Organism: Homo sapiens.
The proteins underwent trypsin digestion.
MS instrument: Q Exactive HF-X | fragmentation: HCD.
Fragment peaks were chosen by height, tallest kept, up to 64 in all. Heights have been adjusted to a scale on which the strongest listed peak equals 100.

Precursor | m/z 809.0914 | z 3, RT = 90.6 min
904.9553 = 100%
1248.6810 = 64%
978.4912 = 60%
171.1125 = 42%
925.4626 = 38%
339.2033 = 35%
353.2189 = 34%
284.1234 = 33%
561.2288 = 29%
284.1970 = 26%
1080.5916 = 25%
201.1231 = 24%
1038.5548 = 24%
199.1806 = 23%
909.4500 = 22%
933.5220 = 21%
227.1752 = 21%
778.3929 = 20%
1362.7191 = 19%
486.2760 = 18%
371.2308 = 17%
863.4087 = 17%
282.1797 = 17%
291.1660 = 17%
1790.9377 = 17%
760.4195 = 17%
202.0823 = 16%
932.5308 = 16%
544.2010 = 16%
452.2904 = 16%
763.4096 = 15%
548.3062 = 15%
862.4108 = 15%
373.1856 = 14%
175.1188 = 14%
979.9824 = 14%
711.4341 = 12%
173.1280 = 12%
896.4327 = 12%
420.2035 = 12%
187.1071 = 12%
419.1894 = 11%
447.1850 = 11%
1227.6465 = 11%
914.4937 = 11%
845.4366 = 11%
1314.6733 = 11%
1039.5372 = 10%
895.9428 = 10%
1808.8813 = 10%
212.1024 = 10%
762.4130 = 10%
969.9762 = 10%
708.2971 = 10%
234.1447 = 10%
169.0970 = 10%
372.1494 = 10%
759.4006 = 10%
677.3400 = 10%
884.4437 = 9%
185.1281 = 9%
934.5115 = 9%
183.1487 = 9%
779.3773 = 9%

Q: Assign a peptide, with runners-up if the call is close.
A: GLLSVFPADYNPLLFTEKESGK (very high, 99%)

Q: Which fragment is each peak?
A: int(PA) at 169.0970, b2 at 171.1125, int(LS-CO) at 173.1280, y2-NH3 at 187.1071, int(LL-CO) at 199.1806, int(LS) at 201.1231, int(NP) at 212.1024, int(LL) at 227.1752, int(PAD) at 284.1234, b3 at 284.1970, y3 at 291.1660, b4-H2O at 353.2189, b4 at 371.2308, y4 at 420.2035, int(PADY) at 447.1850, b5-H2O at 452.2904, y5 at 548.3062, int(PADYN) at 561.2288, y6 at 677.3400, y13++ at 763.4096, y7 at 778.3929, y16-H2O++ at 895.9428, y16-NH3++ at 896.4327, y16++ at 904.9553, y8 at 925.4626, y17-NH3++ at 969.9762, y17++ at 978.4912, y9 at 1038.5548, y11 at 1248.6810, y12 at 1362.7191, y16 at 1808.8813

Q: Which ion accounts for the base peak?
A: m/z 904.9553 is identified as y16++, representing the last 16 residues (PADYNPLLFTEKESGK), charge 2+.

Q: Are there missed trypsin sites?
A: 1 skipped, after K18.

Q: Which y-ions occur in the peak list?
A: y3, y4, y5, y6, y7, y8, y9, y11, y12, y13, y16 and y17.

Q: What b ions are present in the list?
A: b2, b3 and b4.